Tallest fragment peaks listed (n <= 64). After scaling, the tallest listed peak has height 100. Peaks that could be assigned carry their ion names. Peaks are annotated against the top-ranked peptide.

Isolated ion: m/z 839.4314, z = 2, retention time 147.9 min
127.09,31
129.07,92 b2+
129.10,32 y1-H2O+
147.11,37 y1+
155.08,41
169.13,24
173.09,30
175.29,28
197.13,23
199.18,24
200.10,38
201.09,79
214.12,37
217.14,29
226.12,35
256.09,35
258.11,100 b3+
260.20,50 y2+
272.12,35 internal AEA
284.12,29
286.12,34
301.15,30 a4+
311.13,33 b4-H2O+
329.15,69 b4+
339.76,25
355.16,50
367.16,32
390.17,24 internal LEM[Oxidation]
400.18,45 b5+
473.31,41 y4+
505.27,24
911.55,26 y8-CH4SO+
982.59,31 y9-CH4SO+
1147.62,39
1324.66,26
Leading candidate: GAEAAMTALEM[Oxidation]INVLK
Match confidence: strong
Mods: oxidation on M11
Chemical formula: C71H124N18O24S2
Share of listed intensity explained: 48%
Cleavages seen: 7 of 15
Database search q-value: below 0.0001
Source protein: 6,7-dimethyl-8-ribityllumazine synthase (ribH, B4EU19)
Residues whose order the peaks leave open: G1-A2, M6-I12, N13-V14

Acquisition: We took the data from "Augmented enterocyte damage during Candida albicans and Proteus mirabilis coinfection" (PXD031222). The study's record names Candida albicans and Proteus mirabilis HI4320. Sample details: strain: HI4320; medium: KBM cell culture medium; treatment: none (unconditioned medium); time: 5 h. The proteins underwent trypsin digestion. Mass spectrometer used: Q Exactive HF.